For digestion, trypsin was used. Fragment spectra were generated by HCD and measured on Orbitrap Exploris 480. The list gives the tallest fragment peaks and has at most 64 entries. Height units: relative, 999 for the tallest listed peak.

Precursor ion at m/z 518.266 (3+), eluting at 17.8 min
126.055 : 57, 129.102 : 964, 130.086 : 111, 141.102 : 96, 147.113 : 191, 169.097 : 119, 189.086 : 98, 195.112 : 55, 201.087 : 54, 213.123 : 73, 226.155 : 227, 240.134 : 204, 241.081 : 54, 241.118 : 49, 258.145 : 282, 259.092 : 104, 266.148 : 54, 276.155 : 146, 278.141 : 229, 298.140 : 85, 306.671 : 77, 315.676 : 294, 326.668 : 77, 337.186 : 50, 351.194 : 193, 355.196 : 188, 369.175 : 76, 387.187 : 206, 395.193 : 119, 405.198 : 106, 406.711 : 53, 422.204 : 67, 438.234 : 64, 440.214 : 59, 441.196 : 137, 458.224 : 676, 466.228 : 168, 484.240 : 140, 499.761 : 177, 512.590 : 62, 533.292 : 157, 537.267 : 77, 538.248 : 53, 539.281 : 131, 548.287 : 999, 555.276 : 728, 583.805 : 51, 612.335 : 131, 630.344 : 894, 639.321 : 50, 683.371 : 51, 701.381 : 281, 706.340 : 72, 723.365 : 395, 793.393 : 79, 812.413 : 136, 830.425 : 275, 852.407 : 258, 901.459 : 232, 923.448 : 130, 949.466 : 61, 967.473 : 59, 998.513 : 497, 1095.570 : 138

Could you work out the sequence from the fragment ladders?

Charge 3+ and m/z 518.266 put the neutral mass of the precursor at 1551.776 Da.

y series, C-terminal end first, starting from the mass of water plus a proton (19.018):
y1 147.113: +128.095 = K
y2 276.155: +129.042 = E
y3 405.198: +129.043 = E
y4 533.292: +128.094 = K
y5 630.344: +97.052 = P
y6 701.381: +71.037 = A
y7 830.425: +129.044 = E
y8 901.459: +71.034 = A
y9 998.513: +97.054 = P
y10 1095.570: +97.057 = P
Last y ion to MH+: 457.21 = residues left unassigned

b ions in order from the N-terminus, measured from a proton (1.007):
b2 258.145: +257.138 = a gap that fits E + K, or R + T (order open)
b3 387.187: +129.042 = E
b4 458.224: +71.037 = A
b5 555.276: +97.052 = P
b7 723.365: +168.089 = a gap that fits A + P (order open)
b8 852.407: +129.042 = E
b9 923.448: +71.041 = A

So far the sequence reads <257.138>EAPPAEAPKEEK, with masses in place of the unread parts.

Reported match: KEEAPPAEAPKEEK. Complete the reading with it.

Gap 257.138 -> KE (257.138)
Total: 1551.778 Da calculated, 1551.776 Da from the precursor.

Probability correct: 99%
Assigned peaks:
mz,ion
147.113,y1 +K
276.155,y2 +E
405.198,y3 +E
533.292,y4 +K
630.344,y5 +P
315.676,y5^2+
701.381,y6 +A
351.194,y6^2+
830.425,y7 +E
901.459,y8 +A
998.513,y9 +P
499.761,y9^2+
1095.570,y10 +P
548.287,y10^2+
583.805,y11^2+ +A
258.145,b2 +KE
387.187,b3 +E
458.224,b4 +A
555.276,b5 +P
278.141,b5^2+
326.668,b6^2+ +P
723.365,b7 +A
852.407,b8 +E
923.448,b9 +A
639.321,b12^2+ +PKE
129.102,y1-H2O
130.086,y1-NH3
612.335,y5-H2O
306.671,y5-H2O^2+
683.371,y6-H2O
812.413,y7-H2O
406.711,y7-H2O^2+
539.281,y10-H2O^2+
240.134,b2-H2O
241.118,b2-NH3
369.175,b3-H2O
440.214,b4-H2O
441.196,b4-NH3
537.267,b5-H2O
538.248,b5-NH3
706.340,b7-NH3
512.590,parent-NH3^3+
141.102,int. AP-CO
169.097,int. AP
195.112,int. PP
201.087,int. EA
226.155,int. PK
241.081,int. EE-H2O
259.092,int. EE
266.148,int. APP
298.140,int. EAP
337.186,int. APPA
355.196,int. PKE
395.193,int. EAPP
466.228,int. PPAEA
484.240,int. PKEE